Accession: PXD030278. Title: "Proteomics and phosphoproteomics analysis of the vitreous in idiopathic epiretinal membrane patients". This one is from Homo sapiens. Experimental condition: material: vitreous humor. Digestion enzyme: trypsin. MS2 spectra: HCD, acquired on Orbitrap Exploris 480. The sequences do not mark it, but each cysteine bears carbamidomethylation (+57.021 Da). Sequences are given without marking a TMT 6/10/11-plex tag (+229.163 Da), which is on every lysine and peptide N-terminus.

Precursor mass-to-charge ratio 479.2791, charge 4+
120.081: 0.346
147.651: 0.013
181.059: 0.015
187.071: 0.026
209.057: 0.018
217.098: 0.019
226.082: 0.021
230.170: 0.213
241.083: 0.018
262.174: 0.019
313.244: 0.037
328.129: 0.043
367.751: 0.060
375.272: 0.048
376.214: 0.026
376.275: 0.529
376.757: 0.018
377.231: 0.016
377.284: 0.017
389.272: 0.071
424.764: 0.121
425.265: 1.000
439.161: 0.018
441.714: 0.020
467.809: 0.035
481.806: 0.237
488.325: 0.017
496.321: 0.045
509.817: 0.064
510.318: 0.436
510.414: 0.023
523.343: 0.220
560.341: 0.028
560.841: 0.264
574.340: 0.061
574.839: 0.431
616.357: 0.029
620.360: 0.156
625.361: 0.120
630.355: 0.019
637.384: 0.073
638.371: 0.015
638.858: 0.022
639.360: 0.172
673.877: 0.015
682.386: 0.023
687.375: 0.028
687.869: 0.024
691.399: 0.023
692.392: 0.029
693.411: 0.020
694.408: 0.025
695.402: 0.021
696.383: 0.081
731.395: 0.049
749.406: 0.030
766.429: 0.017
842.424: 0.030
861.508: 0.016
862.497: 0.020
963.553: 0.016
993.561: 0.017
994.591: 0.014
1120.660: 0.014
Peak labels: b3^2+ (425.265), y1 (376.275), b5^2+ (510.318), b6^2+ (574.839), imm. F (120.081), b4^2+ (481.806), y2 (523.343), intact tag (230.170), b7^2+ (639.360), y3-NH3 (620.360), b8^2+ (696.383), y3 (637.384), b2^2+ (367.751), y4-NH3 (749.406), b8-H2O^2+ (687.375), GE internal (187.071), b8-NH3^2+ (687.869), b7-H2O^2+ (630.355), y2^2+ (262.174), y4 (766.429)
Peptide matches:
  FKDLGEENFK (prob. 99%)
Mods: only the fixed ones | Formula: C80[13C]12H143N16[15N]3O24 | Error: +0.3 ppm | Matched intensity: 72% | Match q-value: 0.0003 | Protein's organism: Homo sapiens | Observed mass: 1913.087 Da | Residues whose order the peaks leave open: F1-K2